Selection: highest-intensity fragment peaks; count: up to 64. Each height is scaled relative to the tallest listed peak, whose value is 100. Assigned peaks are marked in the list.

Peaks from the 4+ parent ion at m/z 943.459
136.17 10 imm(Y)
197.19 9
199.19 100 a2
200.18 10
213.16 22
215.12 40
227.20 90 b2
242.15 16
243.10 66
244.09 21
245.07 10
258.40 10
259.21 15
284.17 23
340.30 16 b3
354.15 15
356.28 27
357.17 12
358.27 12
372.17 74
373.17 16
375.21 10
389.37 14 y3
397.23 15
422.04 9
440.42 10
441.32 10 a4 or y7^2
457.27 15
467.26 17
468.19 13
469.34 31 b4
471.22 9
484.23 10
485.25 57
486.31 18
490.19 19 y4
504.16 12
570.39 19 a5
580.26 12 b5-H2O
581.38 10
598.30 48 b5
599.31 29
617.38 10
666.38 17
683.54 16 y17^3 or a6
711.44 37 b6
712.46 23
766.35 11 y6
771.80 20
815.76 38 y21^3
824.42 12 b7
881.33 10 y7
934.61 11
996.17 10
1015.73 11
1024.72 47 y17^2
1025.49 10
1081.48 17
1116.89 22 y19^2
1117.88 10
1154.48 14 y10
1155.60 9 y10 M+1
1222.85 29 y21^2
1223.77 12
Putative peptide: LIIEELLEDGSDPDALYTIEHHLSADDFETLEK, 99%
Chemical formula: C167H256N38O61; Calculated mass: 3769.8098 Da; Matched intensity: 44%; Precursor neutral mass: 3769.807 Da; Stretches of unproven order: E8-D12, P13-D14, A15-L16, Y17-L23, S24-D26, F28-E29, L31-K33

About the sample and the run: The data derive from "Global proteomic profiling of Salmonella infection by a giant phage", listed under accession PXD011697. The sample: organism: Salmonella enterica serovar Typhimurium; material: cells; medium: M9CA medium with glucose. Cleaved with trypsin. The instrument used was Orbitrap Fusion Lumos. The fragment scans are low resolution (about ±0.5 m/z).